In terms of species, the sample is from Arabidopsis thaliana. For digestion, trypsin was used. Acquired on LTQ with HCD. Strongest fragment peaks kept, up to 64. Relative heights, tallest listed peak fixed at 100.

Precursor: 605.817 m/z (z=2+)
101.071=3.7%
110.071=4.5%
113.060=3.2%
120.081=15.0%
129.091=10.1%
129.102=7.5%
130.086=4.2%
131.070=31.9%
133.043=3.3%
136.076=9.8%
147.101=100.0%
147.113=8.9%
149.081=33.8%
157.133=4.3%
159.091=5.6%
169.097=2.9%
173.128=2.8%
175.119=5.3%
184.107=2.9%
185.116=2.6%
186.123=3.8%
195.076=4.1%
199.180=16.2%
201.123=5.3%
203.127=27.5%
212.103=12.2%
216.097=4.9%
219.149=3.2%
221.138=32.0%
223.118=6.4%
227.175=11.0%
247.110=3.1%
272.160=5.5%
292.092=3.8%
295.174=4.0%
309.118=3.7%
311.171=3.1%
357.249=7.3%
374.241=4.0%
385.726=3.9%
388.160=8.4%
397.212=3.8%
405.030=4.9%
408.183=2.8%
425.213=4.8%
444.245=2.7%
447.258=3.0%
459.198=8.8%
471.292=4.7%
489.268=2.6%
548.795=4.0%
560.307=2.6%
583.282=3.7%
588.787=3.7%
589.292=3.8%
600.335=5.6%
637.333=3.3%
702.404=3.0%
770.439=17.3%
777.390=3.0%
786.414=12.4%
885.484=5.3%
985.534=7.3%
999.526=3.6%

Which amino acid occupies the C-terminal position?
Lysine (K)

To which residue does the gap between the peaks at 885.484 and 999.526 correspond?
Subtraction gives 114.042, which matches the residue mass of asparagine (N) (114.043).

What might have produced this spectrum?
NPNVWENPLK [0.99]

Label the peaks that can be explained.
786.414 y_6, 212.103 b_2, 147.113 y_1, 129.102 y_1-H2O, 357.249 y_3, 159.091 immonium W, 600.335 y_5, 885.484 y_7, 425.213 b_4, 471.292 y_4, 130.086 y_1-NH3, 195.076 b_2-NH3, 548.795 y_9^2, 309.118 b_3-NH3, 999.526 y_8, 184.107 a_2, 408.183 b_4-NH3
Likely interfering peptide: ILSQPLADIGGK/2 at m/z 606.35, with 227.175 b_2, 374.241 y_4, 489.268 y_5, 560.307 y_6, 770.439 y_8, 985.534 y_10